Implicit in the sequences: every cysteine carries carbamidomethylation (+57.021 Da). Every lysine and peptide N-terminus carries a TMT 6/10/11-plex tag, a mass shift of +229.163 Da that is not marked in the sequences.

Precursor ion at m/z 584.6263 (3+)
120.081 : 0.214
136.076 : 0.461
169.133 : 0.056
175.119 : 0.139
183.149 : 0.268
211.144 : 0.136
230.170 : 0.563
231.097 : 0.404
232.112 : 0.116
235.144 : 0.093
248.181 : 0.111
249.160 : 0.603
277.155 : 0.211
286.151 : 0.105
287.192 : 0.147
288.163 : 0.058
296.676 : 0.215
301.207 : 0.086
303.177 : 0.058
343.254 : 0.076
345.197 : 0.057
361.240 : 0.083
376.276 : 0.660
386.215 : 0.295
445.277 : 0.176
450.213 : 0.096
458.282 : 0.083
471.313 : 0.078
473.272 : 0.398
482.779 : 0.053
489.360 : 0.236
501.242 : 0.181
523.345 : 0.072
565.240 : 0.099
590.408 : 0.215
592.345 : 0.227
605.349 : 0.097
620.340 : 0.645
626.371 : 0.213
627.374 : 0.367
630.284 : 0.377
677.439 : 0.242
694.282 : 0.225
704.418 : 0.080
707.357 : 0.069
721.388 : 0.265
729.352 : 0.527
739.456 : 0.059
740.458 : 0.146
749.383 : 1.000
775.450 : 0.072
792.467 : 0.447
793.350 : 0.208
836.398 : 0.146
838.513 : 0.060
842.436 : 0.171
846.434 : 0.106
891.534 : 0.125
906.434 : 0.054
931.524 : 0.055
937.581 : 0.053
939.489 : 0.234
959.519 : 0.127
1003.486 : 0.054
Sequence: GWFEPLVEDM[Oxidation]QR
ID confidence: very high
Alternative assignments: nothing close
Formula: C76[13C]4H119N18[15N]O23S
Calculated mass: 1750.8551 Da
Mass error: +1.1 ppm
Cleavages seen: 11 of 11
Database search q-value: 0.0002
Order not fixed by the main ion series: none
Peak assignments: 749.383 is b4, 620.340 is b3, 230.170 is whole tag, 729.352 is y6-64, 473.272 is b2, 630.284 is y5-64, 386.215 is y3-64, 721.388 is a4, 939.489 is y8-64, 592.345 is a3, 694.282 is y5, 120.081 is immonium F, 793.350 is y6, 501.242 is y4-64, 445.277 is a2, 842.436 is y7-64, 287.192 is b1, 175.119 is y1, 959.519 is b6, 846.434 is b5, 286.151 is y2-17, 565.240 is y4, 450.213 is y3, 303.177 is y2, 931.524 is a6, 1003.486 is y8, 906.434 is y7

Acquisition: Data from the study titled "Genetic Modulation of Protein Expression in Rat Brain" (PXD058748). The sample comes from Rattus norvegicus. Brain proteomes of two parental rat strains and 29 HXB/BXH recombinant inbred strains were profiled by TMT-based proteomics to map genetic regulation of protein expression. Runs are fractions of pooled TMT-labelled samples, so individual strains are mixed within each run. The sample: material: whole brain. Digested with trypsin. Which instrument and fragmentation? Orbitrap Fusion and HCD.